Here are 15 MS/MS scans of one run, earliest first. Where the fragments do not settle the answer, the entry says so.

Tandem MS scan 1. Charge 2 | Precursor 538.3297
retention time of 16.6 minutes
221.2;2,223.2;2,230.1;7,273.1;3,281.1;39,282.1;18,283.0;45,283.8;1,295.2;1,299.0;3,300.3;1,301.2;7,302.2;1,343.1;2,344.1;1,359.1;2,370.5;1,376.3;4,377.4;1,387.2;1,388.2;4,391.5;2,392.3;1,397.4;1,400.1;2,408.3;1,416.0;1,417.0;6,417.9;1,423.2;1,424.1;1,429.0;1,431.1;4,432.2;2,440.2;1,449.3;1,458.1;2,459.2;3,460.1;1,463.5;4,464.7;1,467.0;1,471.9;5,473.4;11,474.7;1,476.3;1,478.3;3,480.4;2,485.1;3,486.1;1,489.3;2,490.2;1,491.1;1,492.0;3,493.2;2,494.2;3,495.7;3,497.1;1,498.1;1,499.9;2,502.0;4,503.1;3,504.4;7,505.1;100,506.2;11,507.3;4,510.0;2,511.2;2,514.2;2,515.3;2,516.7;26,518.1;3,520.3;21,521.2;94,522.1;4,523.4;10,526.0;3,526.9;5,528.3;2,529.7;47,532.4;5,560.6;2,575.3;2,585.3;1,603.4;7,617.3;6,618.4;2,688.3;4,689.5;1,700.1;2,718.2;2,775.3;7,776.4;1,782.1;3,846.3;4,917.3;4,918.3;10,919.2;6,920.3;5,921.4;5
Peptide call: unidentified

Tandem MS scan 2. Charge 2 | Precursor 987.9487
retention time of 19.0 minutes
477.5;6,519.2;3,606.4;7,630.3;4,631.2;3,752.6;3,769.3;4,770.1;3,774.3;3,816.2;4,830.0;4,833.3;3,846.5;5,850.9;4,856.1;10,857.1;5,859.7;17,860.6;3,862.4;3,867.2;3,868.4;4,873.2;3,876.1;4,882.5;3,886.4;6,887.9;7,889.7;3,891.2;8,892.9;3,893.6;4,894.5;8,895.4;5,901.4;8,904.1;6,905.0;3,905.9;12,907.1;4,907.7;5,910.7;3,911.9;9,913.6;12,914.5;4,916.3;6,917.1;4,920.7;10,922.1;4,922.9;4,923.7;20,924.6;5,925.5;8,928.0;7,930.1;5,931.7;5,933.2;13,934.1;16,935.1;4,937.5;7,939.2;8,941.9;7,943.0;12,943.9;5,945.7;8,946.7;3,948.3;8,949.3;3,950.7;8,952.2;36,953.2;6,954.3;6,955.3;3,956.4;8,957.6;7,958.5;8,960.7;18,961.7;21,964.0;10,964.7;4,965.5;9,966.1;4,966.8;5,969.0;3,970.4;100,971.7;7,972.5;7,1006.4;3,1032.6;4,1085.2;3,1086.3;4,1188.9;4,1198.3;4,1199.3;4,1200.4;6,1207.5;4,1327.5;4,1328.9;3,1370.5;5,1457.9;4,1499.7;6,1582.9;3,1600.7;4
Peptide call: unidentified

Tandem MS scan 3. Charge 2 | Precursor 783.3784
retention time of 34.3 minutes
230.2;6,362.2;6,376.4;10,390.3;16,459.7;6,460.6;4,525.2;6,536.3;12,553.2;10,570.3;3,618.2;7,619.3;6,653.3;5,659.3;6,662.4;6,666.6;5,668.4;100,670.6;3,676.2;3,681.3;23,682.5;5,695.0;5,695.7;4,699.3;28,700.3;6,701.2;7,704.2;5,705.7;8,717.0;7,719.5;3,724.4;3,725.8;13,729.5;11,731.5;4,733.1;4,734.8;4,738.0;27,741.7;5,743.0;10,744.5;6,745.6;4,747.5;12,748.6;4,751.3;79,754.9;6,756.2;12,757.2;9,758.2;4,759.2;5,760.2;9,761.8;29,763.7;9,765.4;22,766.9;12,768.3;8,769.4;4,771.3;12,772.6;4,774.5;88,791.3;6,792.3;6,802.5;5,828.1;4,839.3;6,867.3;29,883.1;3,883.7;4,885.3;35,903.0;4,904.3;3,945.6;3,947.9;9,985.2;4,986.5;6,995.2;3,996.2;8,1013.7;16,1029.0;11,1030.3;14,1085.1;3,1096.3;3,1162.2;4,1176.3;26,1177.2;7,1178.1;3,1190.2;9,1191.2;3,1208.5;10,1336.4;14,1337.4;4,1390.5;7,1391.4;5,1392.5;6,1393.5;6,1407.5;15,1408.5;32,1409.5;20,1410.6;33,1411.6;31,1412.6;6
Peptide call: (+229.16)-C(+57.02)YQGEYC(+57.02)K(+229.16)
Chance of being right: 99%
Runners-up: n/a
Annotated peaks:
precursor-H2O²⁺	774.5
y5	885.3
b5	867.3
y3	699.3
y7	1176.3
b3	681.3
b1	390.3
y6	1013.7
b6	1030.3
y2	536.3
b2	553.2
y1	376.4
b7	1190.2
y7 isotope	1177.2
y3 isotope	700.3
a1	362.2
a2	525.2
a3	653.3
b7 isotope	1191.2

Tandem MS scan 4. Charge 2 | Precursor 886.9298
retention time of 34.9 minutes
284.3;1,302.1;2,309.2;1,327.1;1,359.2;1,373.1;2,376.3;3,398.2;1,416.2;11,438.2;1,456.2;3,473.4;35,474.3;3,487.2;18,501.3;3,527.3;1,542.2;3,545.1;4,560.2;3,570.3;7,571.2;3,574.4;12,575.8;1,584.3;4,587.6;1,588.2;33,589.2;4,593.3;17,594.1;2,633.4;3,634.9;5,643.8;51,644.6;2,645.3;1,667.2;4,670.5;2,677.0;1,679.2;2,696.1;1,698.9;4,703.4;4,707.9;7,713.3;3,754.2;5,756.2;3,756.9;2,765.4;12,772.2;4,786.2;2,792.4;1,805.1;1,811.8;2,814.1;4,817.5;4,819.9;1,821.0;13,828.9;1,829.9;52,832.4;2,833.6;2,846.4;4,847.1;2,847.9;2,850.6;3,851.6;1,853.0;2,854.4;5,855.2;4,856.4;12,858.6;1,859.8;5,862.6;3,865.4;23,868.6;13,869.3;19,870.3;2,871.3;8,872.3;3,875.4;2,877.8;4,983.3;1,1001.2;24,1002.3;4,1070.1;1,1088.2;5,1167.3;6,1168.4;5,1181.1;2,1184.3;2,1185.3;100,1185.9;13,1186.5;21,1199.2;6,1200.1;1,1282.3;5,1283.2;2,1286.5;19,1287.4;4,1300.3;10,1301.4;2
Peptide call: no reliable match

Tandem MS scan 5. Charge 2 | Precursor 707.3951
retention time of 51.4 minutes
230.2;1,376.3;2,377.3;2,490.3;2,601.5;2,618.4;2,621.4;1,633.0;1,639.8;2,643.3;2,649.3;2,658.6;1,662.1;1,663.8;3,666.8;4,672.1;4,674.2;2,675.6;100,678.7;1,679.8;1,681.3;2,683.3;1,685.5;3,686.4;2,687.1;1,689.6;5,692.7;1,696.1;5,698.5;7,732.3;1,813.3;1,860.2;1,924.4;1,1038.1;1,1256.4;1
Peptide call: (+229.16)-FIQM(+15.99)GSEK(+229.16)
Chance of being right: 90%
Runners-up: n/a
Annotated peaks:
precursor-H2O²⁺	698.5
b3-NH3	601.5
y1	376.3
y4	649.3

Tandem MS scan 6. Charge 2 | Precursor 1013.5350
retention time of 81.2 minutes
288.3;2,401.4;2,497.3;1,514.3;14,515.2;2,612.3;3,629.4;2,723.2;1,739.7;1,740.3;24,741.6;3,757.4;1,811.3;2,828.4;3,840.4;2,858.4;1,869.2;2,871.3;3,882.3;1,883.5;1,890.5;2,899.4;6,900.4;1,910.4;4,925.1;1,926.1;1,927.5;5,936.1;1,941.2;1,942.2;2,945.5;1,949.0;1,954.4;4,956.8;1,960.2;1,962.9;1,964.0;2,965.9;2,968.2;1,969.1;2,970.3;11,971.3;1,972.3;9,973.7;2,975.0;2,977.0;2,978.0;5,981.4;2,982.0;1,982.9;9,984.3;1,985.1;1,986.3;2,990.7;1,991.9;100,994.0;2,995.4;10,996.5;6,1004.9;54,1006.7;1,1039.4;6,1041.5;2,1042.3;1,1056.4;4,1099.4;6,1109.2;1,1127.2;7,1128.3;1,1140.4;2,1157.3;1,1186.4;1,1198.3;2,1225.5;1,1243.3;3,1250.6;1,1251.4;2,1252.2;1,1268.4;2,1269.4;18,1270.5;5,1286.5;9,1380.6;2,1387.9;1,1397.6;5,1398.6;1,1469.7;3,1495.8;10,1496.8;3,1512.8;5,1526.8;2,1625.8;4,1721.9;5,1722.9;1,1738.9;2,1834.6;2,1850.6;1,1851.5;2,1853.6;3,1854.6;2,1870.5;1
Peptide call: (+42.01)-M(+15.99)DPAGRARGQGATAGGLLLR
Chance of being right: 45%
Runners-up: n/a
Annotated peaks:
precursor-H2O²⁺	1004.9
b7-NH3 or y15-H2O²⁺	740.3
y13	1269.4
y4	514.3
b9	970.3
b16-NH3	1495.8
y11-NH3	1039.4
y13 isotope	1270.5
y18	1721.9
b16	1512.8
y11	1056.4
b17	1625.8
y9	871.3
b14-H2O	1380.6
y4 isotope	515.2
y18 isotope	1722.9
b9 isotope	971.3

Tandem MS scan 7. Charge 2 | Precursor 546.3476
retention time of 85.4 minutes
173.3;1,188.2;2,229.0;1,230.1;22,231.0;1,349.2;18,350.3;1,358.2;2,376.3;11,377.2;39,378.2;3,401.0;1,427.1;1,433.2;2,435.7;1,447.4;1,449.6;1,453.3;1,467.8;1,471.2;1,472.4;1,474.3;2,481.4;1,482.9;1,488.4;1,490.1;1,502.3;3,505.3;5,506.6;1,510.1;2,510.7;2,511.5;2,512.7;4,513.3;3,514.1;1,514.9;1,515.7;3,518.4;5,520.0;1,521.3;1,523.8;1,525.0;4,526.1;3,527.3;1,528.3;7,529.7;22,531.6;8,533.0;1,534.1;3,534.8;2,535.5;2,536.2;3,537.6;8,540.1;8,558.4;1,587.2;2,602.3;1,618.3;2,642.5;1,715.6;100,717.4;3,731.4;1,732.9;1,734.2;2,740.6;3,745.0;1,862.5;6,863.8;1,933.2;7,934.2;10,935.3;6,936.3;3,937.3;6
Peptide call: unidentified

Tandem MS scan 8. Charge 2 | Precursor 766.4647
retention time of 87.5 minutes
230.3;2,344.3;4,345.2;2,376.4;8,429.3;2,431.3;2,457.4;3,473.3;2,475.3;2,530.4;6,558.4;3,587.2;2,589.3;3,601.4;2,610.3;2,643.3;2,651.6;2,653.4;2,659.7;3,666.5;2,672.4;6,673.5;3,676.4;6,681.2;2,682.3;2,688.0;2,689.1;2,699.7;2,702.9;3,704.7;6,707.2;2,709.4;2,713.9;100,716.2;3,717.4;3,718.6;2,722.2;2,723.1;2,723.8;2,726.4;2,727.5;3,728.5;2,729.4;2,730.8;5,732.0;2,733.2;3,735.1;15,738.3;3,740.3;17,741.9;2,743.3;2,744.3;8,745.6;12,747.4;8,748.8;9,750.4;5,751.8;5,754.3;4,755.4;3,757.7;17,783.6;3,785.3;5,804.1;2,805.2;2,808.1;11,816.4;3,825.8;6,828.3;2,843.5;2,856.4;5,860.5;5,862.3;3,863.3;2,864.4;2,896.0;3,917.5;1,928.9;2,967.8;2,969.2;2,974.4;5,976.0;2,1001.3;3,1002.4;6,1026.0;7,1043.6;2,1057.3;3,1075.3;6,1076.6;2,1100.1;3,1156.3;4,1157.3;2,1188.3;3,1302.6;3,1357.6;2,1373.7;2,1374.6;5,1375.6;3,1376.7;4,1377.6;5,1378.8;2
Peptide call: (+229.16)-NLTNLASNVK(+229.16)
Chance of being right: 99%
Runners-up: n/a
Annotated peaks:
precursor-H2O²⁺	757.7
y5	747.4
y1	376.4
y4	676.4
b4	672.4
a3	530.4
y6	860.5
b5	785.3
b6	856.4
b1	344.3
b4 isotope	673.5
b3	558.4
y3	589.3
y2	475.3

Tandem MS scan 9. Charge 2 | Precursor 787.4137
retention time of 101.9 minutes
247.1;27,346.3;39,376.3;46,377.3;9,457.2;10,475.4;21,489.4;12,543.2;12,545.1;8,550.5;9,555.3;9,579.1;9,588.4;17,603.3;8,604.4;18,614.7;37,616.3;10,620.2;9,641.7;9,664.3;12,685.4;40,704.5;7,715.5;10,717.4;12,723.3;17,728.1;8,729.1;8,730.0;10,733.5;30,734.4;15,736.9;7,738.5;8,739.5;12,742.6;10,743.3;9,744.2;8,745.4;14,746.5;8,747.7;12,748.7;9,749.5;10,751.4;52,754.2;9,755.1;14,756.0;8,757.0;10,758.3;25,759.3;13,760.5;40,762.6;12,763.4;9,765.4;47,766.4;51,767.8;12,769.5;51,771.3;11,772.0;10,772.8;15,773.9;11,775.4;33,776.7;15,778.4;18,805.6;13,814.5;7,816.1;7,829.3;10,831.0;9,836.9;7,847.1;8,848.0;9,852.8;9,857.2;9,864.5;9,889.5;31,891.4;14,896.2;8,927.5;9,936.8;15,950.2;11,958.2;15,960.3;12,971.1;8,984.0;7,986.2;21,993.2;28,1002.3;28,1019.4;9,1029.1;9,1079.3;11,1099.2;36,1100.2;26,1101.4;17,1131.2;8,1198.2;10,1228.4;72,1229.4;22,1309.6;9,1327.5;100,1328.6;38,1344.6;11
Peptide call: not identified

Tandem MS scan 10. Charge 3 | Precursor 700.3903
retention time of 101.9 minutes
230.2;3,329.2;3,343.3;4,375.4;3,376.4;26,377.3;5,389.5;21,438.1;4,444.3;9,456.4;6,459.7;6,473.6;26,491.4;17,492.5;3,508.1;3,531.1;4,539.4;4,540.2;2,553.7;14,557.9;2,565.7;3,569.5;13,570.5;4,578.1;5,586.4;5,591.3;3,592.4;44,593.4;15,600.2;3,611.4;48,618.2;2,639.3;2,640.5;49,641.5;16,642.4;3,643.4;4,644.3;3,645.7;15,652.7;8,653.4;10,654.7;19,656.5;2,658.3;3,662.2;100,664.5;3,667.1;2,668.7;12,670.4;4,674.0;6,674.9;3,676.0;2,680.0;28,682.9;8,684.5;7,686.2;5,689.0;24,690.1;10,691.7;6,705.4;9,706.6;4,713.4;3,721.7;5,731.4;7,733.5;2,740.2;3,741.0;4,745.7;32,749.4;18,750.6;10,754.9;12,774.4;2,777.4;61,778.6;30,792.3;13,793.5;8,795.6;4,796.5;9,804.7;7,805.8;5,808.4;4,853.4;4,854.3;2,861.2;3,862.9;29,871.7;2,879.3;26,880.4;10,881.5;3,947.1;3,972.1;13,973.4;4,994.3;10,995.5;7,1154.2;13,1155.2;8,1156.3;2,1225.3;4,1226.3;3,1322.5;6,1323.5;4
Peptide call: (+229.16)-LLLAHPAC(+57.02)DSSLTDK(+229.16)
Chance of being right: 99%
Runners-up: n/a
Annotated peaks:
y10²⁺	662.2
b5	777.4
b4	640.5
y3	592.4
b12-H2O²⁺	745.7
b14²⁺	862.9
b7²⁺	473.6
y1	376.4
y14²⁺ or y6	879.3
b11-H2O²⁺	689.0
b5²⁺	389.5
b10²⁺	654.7
y2	491.4
b4 isotope	641.5
y3 isotope	593.4
b8²⁺	553.7
y5	792.3
b3	569.5
y4	705.4
y5 isotope	793.5
b2	456.4
y1 isotope	377.3
b1	343.3
b3 isotope	570.5
y4 isotope	706.6
y2 isotope	492.5

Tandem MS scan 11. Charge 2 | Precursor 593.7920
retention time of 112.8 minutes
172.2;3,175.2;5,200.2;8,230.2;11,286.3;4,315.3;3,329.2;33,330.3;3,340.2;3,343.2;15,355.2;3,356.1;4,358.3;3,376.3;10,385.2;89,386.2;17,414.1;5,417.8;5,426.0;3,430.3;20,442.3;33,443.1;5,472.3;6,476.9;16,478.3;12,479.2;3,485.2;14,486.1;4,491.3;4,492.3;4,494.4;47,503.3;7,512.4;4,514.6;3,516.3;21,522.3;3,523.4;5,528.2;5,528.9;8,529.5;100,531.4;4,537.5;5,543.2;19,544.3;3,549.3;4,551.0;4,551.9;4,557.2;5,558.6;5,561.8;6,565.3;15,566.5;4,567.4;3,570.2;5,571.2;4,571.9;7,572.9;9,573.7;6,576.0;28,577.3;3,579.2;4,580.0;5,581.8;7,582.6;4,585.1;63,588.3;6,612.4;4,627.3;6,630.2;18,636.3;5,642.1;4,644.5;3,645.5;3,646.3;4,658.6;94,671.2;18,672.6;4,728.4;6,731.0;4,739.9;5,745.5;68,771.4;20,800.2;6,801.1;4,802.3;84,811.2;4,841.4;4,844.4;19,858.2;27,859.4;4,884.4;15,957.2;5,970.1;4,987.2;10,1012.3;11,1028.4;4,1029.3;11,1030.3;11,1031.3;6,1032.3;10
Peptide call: no confident match

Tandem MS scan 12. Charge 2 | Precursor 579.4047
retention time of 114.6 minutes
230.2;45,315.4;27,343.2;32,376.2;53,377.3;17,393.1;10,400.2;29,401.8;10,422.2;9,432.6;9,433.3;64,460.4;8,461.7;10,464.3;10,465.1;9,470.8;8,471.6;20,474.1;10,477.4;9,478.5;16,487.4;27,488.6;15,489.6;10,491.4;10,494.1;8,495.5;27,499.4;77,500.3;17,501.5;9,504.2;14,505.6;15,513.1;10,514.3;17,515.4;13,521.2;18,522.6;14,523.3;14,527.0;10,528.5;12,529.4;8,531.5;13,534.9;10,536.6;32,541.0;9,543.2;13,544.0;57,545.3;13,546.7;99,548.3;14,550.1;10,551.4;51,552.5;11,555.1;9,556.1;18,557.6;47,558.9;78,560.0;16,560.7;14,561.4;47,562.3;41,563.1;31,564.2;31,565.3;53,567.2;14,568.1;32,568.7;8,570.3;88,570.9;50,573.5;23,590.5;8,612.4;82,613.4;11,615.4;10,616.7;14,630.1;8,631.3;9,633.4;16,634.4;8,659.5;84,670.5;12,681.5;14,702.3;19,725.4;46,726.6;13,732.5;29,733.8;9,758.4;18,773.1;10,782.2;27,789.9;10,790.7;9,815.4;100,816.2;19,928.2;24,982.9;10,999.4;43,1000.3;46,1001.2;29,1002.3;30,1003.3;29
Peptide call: (+229.16)-IGVLIGK(+229.16)
Chance of being right: 99%
Runners-up: n/a
Annotated peaks:
y6	815.4
precursor-H2O²⁺	570.3
y4	659.5
b4	612.4
b3	499.4
y2	433.3
y1	376.2
b5	725.4
b1	343.2
b2	400.2
a1	315.4
y6 isotope	816.2
y5	758.4
y1 isotope	377.3
b3 isotope	500.3
b5 isotope	726.6
b4 isotope	613.4

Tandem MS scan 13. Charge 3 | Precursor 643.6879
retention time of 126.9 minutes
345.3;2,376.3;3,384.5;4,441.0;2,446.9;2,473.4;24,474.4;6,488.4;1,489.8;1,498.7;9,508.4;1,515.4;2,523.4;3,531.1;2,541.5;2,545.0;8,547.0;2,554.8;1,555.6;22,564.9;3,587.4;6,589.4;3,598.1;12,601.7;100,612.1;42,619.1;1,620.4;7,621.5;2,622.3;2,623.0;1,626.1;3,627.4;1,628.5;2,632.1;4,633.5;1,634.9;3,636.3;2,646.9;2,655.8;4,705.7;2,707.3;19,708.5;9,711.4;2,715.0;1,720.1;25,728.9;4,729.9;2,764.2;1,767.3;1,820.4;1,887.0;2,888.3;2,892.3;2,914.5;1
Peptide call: (+229.16)-RRLVC(+57.02)FTM(+15.99)EDK(+229.16)
Chance of being right: 25%
Runners-up: n/a
Annotated peaks:
b9²⁺	720.1
y2-H2O	473.4
y3	620.4
y2-H2O isotope	474.4
y1	376.3
y3 isotope	621.5

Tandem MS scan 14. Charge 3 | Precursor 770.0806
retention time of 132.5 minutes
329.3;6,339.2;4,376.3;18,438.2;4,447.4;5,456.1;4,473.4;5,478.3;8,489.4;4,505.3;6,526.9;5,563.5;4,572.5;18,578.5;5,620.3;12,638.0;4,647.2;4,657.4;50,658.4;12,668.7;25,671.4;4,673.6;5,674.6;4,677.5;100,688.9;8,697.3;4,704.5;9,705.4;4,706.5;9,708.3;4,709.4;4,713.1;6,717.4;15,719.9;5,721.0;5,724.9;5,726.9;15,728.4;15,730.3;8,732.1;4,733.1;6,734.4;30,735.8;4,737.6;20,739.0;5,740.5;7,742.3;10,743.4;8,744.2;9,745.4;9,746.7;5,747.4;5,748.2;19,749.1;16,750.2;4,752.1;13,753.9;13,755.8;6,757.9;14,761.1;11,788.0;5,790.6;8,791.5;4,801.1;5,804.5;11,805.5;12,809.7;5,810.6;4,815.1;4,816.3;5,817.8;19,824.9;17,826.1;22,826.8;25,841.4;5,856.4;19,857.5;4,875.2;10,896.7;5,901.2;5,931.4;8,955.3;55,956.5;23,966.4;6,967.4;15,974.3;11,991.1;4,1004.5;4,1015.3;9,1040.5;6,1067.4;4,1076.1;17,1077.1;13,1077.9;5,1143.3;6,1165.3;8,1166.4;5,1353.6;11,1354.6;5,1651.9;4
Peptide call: unidentified

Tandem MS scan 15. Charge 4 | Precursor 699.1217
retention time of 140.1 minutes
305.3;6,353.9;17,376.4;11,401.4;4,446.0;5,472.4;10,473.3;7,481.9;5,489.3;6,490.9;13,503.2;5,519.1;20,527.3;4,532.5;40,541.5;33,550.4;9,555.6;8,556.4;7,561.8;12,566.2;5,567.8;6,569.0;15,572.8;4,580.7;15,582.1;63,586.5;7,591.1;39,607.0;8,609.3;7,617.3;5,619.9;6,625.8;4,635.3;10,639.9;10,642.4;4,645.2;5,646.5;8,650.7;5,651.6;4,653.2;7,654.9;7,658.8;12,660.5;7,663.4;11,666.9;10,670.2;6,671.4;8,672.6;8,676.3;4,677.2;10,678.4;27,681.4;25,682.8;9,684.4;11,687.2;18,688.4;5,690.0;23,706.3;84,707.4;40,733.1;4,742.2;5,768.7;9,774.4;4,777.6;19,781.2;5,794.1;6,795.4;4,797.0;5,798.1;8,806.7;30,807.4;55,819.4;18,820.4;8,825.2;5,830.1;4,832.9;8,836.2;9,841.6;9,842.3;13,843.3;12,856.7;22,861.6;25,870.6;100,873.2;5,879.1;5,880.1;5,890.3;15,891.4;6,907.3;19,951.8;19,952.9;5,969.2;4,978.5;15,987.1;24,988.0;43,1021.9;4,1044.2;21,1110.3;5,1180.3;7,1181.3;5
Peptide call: not identified

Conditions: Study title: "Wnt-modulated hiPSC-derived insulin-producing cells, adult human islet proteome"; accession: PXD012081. In terms of species, the sample is from Homo sapiens. enzyme=trypsin. The spectra come from Orbitrap Fusion, and fragmentation was by CID. Low-resolution MS/MS; allow 0.5 m/z on fragment masses.